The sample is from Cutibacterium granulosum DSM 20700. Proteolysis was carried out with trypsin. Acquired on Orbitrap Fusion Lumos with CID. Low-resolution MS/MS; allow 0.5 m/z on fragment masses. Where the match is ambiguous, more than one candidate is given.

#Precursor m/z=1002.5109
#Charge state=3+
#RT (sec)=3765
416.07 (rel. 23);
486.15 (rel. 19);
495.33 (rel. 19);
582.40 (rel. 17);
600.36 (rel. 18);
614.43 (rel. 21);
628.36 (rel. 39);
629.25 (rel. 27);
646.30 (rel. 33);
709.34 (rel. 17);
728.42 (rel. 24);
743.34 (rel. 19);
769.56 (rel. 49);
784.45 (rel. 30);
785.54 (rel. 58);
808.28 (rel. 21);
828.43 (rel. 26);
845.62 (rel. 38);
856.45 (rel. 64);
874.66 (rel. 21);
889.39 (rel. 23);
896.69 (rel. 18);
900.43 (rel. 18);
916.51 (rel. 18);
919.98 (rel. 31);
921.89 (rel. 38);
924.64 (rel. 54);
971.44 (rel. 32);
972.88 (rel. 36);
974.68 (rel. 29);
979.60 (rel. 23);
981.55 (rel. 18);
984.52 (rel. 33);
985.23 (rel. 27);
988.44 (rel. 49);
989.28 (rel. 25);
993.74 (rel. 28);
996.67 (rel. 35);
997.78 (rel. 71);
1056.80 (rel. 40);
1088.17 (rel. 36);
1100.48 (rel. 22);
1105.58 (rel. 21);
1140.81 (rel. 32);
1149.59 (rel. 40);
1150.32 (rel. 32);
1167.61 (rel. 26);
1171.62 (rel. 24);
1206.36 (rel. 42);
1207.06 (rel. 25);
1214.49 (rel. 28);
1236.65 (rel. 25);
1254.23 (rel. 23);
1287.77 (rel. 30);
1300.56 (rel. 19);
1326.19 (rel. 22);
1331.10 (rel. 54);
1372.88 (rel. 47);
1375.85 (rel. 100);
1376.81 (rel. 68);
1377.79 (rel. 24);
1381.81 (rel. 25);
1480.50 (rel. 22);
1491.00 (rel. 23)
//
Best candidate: DKTSYLWTGLMHEIYNEPVKNEPIK, 0.90
Modifications: none; Theoretical neutral mass: 3004.5004 Da; Mass error: +3.5 ppm; Intensity explained: 25%; Cleavages seen: 12 of 24
Identified fragments: 1331.10 y22 2+, 924.64 y8, 1206.36 y20 2+, 1149.59 y19 2+, 1056.80 y18 2+, 921.89 y23 3+, 996.67 parent-H2O 3+, 919.98 b15 2+, 1287.77 y21 2+, 1167.61 y10, 1381.81 y23 2+, 728.42 y6, 614.43 y15 3+, 486.15 y4, 600.36 y5, 582.40 y5-H2O